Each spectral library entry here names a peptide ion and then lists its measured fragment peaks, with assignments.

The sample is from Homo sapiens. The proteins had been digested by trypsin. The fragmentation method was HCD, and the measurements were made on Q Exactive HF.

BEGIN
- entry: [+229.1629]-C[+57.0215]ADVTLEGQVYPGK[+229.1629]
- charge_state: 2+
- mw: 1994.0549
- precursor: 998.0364
    1302.66,7 [b10]
    1203.59,21 [b9]
    1175.59,5 [a9]
    1092.56,12
    1075.53,11 [b8]
    1018.51,19 [b7]
    977.56,7 [y7]
    899.43,3
    889.46,19 [b6]
    871.45,6 [b6-H2O]
    861.47,5 [a6]
    792.48,6 [y5]
    776.38,34 [b5]
    758.37,14 [b5-H2O]
    748.39,5 [a5]
    732.35,8
    693.41,33 [y4]
    675.33,31 [b4]
    647.34,4 [a4]
    576.26,91 [b3]
    530.35,100 [y3]
    529.35,3
    504.28,3
    461.24,10 [b2]
    433.30,9 [y2]
    433.24,6 [a2]
    390.20,25 [b1]
    379.69,4
    376.28,26 [y1]
    376.23,4
    362.21,14 [a1]
    230.18,4
    230.17,58 [whole tag]
    230.11,3
    188.16,4
    186.15,4
    186.09,5 [internal-GQ]
    173.15,5
    138.05,5
    136.08,6 [immonium Y]
END
Certainty: very strong

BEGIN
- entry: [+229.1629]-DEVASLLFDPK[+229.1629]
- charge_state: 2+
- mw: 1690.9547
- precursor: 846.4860
    1219.64,8 [b9]
    957.55,8 [b7]
    921.45,3
    844.46,10 [b6]
    826.45,8 [b6-H2O]
    816.47,5 [a6]
    807.41,4
    731.38,20 [b5]
    713.37,10 [b5-H2O]
    703.38,4 [a5]
    645.30,5
    644.35,15 [b4]
    616.35,3 [a4]
    573.31,16 [b3]
    545.31,6 [a3]
    474.24,31 [b2]
    473.33,100 [y2]
    446.24,11 [a2]
    384.30,7
    376.28,26 [y1]
    345.20,14 [b1]
    319.21,6
    273.21,4
    248.18,4
    230.18,17
    230.17,55 [whole tag]
    213.09,7 [internal-DP]
    201.12,4 [internal-SL]
    188.17,4
    186.15,4
    185.13,4
    185.09,4 [internal-DP-CO]
    175.12,5
    173.15,5
    169.13,3
    157.10,5
    138.05,3
    136.08,11
    120.08,21 [immonium F]
    110.07,20
END
Certainty: very strong